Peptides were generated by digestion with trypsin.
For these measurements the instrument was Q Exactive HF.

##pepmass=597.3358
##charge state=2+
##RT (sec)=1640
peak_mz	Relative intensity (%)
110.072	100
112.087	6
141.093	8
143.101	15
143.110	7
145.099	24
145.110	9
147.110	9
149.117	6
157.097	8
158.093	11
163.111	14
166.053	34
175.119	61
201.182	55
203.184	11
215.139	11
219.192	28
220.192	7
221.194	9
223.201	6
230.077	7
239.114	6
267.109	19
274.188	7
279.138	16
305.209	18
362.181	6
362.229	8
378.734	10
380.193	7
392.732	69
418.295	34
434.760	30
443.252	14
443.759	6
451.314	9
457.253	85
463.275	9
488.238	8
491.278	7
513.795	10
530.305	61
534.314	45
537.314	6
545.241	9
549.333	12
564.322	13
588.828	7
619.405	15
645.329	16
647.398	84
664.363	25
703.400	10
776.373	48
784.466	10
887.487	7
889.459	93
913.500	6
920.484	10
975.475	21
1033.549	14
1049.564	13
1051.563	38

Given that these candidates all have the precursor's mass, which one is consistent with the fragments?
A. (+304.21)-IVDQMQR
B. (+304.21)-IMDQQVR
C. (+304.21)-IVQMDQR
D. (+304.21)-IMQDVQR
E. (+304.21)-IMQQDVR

Choose B, (+304.21)-IMDQQVR. Count the b and y ions that match: 3 for A, 9 for B, 3 for C, 5 for D and 7 for E.

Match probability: 99%
Fragment assignments: imm R-NH3 (112.087), y1-NH3 (158.093), y1 (175.119), y2 (274.188), b1 (418.295), y4 (530.305), b2 (549.333), prec-NH3++ (588.828), y5 (645.329), b3 (664.363), y6 (776.373), b5 (920.484)